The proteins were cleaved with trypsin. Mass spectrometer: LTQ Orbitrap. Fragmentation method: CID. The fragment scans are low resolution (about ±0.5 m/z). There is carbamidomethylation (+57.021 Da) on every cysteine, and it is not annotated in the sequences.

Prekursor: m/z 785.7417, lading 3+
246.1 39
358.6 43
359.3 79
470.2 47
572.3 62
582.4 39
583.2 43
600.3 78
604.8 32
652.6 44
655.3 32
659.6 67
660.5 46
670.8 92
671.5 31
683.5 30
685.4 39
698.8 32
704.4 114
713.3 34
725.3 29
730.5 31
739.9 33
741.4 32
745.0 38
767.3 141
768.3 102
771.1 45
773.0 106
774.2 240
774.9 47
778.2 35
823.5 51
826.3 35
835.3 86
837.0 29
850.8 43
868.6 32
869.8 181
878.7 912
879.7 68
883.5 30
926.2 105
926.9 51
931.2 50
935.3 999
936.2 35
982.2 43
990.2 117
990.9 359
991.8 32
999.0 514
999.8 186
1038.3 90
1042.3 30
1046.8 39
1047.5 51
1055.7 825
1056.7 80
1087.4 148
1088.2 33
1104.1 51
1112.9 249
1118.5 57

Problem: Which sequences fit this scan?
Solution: MNLQLSNTIGEIEQVLSNHSK, 0.99

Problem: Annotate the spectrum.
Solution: 246.1 [b2], 359.3 [b3], 470.2 [b4-NH3], 572.3 [y5], 582.4 [b5-H2O], 600.3 [b5], 670.8 [y12(2+)], 685.4 [y6], 704.4 [y19(3+)], 835.3 [y15(2+)], 869.8 [y16-H2O(2+) or y16-NH3(2+)], 878.7 [y16(2+)], 926.2 [y17-H2O(2+)], 935.3 [y17(2+)], 990.2 [y18-H2O(2+)], 999.0 [y18(2+)], 1055.7 [y19(2+)], 1112.9 [y20(2+)]

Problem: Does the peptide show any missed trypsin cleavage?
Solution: The peptide contains none.

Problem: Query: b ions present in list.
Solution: b2, b3 and b5.

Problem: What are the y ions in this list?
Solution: y5, y6, y12, y15, y16, y17, y18, y19 and y20.